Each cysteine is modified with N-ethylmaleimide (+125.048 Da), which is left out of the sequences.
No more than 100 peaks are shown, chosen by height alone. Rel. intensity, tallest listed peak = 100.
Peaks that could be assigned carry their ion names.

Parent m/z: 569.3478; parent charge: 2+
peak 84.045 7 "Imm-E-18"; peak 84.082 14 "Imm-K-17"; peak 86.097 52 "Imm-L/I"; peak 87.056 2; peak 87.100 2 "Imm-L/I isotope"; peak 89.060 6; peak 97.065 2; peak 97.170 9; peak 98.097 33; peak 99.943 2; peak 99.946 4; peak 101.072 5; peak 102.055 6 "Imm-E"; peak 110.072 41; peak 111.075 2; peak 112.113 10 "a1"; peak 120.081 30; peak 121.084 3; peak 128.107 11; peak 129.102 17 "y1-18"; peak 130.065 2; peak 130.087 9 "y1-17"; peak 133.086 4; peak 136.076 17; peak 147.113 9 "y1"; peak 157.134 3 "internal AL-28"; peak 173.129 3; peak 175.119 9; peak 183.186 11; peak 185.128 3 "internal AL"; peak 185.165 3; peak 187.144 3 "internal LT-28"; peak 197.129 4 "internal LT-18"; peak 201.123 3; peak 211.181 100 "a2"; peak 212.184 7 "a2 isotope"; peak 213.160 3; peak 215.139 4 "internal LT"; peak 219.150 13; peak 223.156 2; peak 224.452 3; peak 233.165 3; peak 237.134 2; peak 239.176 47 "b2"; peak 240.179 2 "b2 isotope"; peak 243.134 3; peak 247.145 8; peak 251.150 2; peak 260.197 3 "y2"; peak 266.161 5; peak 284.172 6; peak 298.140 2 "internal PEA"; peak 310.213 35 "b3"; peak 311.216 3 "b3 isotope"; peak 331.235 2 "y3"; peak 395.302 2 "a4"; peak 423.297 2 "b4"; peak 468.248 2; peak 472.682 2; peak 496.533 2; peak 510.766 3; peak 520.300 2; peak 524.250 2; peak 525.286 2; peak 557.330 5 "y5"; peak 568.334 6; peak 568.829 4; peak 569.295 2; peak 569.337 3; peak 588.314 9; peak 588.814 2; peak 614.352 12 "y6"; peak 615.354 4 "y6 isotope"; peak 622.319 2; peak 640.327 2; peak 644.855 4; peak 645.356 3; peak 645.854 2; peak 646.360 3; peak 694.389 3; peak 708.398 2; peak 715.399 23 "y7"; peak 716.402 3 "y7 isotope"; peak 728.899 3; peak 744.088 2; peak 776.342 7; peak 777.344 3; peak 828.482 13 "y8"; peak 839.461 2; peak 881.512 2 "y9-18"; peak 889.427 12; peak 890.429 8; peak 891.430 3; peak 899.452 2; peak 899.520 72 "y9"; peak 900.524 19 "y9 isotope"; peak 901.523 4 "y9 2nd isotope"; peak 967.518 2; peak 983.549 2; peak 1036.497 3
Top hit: (+26.02)-IVALTGPEALK
Assignment confidence: leaning

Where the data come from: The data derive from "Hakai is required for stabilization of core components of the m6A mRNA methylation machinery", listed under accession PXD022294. The sample analysed here came from Drosophila melanogaster. Sample details: strain: S2R+; material: cells; genotype: control knockdown (lacZ dsRNA). Proteins were digested with trypsin. Fragment spectra were generated by HCD and measured on Q Exactive Plus.